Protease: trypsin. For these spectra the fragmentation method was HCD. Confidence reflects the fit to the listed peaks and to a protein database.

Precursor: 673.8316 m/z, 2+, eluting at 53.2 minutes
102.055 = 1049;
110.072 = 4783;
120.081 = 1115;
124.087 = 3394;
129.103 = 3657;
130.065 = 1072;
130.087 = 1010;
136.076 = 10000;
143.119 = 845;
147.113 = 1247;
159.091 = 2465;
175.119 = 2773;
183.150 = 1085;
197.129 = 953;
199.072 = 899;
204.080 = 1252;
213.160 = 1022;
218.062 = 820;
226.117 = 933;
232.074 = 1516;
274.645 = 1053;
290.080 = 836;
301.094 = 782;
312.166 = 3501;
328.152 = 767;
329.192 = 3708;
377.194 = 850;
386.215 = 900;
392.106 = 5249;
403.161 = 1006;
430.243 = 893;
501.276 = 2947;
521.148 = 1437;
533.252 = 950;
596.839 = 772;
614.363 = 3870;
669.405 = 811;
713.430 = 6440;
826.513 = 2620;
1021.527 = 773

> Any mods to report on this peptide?
Yes, this peptide has carbamylation on the N-terminus and carbamidomethylation on C3.

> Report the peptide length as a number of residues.
Its length is 12 residues.

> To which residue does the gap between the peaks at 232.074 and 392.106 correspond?
Peak-to-peak difference 160.032; matches cysteine (C) with carbamidomethylation, residue mass 160.031.

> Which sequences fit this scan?
[Carbamyl]-MGC[Carbamidomethyl]EIVIATPGR [99%]

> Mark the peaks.
102.055: immonium E, 175.119: y1, 204.080: a2, 213.160: int(IV), 232.074: b2, 290.080: int(C[Carbamidomethyl]E), 312.166: y3-NH3, 329.192: y3, 392.106: b3, 403.161: int(C[Carbamidomethyl]EI), 430.243: y4, 501.276: y5, 521.148: b4, 614.363: y6, 713.430: y7, 826.513: y8

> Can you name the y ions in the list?
y1, y3, y4, y5, y6, y7 and y8.

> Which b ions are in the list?
b2, b3 and b4.